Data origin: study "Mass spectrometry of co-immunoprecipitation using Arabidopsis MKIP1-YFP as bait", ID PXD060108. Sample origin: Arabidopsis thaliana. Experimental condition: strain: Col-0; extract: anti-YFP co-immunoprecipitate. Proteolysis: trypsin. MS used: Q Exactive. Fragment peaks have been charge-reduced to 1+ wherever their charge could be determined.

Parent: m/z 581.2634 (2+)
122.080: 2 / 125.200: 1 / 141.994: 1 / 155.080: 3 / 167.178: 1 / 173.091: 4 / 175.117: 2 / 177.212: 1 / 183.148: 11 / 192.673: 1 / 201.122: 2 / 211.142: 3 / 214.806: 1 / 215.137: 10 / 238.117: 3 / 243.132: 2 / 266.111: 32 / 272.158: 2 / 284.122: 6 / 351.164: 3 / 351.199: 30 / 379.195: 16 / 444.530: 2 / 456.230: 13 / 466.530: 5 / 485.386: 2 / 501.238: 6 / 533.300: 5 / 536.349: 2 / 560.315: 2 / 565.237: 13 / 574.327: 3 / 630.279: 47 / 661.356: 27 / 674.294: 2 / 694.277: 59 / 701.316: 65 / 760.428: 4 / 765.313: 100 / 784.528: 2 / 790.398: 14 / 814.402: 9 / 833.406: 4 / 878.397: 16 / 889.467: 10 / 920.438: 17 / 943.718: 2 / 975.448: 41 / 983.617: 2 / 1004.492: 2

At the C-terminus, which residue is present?
Residue: arginine (R).

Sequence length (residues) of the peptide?
Residues: 10.

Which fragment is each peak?
175.117 -> y1, 565.237 -> y4, 694.277 -> y5, 765.313 -> y6, 878.397 -> y7, 975.448 -> y8, 284.122 -> b3, 501.238 -> y4-CH4SO, 630.279 -> y5-CH4SO, 701.316 -> y6-CH4SO, 814.402 -> y7-CH4SO, 266.111 -> b3-H2O, 379.195 -> b4-H2O, 155.080 -> int(GP), 183.148 -> int(PL-CO), 211.142 -> int(PL)

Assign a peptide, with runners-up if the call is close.
EGPLAEENM[+15.9949]R
How sure: 99%

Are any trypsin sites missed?
No missed sites.

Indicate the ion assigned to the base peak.
Identity of m/z 765.313: y6 - the last 6 residues (AEENMR), charge 1+.